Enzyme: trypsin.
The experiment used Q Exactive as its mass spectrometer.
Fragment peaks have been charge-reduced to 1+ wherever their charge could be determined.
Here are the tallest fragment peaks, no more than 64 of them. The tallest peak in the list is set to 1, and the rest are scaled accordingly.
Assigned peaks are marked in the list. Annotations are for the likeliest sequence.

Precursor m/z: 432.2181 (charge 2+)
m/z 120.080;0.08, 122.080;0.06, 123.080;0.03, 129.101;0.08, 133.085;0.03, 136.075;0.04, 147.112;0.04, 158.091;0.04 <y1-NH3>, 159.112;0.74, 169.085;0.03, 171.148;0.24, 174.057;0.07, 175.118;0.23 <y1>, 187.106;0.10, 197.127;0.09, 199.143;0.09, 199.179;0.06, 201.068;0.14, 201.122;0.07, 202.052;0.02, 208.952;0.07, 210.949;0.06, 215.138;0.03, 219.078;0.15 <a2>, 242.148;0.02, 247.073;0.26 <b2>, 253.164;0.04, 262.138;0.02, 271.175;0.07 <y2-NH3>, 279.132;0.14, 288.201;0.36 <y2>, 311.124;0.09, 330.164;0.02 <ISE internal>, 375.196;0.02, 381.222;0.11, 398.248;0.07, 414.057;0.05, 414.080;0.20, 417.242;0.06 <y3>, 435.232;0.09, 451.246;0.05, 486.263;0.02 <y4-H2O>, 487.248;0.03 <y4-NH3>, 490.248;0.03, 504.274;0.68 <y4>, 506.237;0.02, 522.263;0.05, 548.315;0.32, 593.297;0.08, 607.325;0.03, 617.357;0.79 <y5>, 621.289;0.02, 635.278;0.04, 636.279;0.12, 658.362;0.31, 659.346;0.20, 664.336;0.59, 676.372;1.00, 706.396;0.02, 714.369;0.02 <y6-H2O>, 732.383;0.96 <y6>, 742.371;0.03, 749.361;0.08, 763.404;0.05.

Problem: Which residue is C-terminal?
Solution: Arginine, written R.

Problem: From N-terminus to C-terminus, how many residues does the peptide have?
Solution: Number of residues: 7.

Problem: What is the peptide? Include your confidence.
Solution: {"MDISELR": 0.99}

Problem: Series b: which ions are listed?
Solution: b2.

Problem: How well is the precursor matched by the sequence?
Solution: The calculated m/z is 432.2182, so the error is -0.2 ppm.